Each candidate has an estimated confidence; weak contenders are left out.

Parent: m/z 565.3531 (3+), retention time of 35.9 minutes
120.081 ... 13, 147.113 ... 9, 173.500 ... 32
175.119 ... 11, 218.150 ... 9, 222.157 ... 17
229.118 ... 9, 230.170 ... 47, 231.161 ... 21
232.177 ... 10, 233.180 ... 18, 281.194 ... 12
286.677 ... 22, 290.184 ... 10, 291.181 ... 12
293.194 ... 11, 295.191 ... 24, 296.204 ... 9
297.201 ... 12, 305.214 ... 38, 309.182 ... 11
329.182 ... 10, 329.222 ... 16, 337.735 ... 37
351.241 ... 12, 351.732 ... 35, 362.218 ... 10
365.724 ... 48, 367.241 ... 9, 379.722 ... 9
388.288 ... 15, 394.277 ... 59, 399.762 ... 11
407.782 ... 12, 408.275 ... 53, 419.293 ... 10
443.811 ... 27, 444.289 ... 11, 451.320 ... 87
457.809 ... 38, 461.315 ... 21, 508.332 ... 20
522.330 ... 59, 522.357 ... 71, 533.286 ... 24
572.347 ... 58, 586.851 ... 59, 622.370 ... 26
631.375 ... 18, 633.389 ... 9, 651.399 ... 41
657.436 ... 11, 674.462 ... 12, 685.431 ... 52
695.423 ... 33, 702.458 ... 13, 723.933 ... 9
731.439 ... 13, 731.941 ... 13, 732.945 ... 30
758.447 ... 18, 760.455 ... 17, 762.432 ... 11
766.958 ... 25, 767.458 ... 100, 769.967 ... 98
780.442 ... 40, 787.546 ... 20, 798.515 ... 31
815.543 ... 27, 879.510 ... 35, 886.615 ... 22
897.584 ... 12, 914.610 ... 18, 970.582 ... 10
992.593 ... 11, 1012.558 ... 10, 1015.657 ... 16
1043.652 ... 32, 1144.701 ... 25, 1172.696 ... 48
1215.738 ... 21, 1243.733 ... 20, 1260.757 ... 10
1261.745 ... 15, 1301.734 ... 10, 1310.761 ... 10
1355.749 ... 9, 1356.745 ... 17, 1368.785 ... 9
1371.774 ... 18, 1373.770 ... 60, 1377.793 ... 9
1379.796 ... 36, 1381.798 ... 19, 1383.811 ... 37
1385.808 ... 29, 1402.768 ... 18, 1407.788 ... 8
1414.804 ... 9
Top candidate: (tmtpro)-RQIIVEEAK(tmtpro)
How sure: very strong, 99%
Modified residues: a TMTpro tag on the N-terminus and a TMTpro tag on K9; Theoretical neutral mass: 1693.0384 Da; Error: -0.5 ppm; Share of listed intensity explained: 47%; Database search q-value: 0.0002; Organism: Rattus norvegicus; Order not fixed by the main ion series: none
Fragment annotation:
451.320 y(1)
522.357 y(2)
586.851 b(7)^2
522.330 b(6)^2
572.347 b(2)-NH3
408.275 b(4)^2
685.431 b(3)-NH3
1172.696 b(7)
651.399 y(3)
780.442 y(4)
457.809 b(5)^2
305.214 whole tag
351.732 b(3)^2
879.510 y(5)
1043.652 b(6)
798.515 b(4)-NH3
815.543 b(4)
622.370 b(8)^2
1144.701 a(7)
295.191 b(2)^2
286.677 b(2)-NH3^2
886.615 a(5)
461.315 b(1)
1215.738 a(8)
231.161 b(1)^2
1243.733 b(8)
787.546 a(4)
914.610 b(5)
1015.657 a(6)
702.458 b(3)
897.584 b(5)-NH3
674.462 a(3)
992.593 y(6)
399.762 b(4)-NH3^2
762.432 y(4)-H2O
229.118 internal VE
633.389 y(3)-H2O

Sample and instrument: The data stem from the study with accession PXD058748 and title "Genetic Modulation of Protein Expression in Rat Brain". Sample organism: Rattus norvegicus. Experimental condition: material: whole brain. Proteins were subjected to digestion with trypsin. Instrument: Orbitrap Fusion (fragmentation by HCD).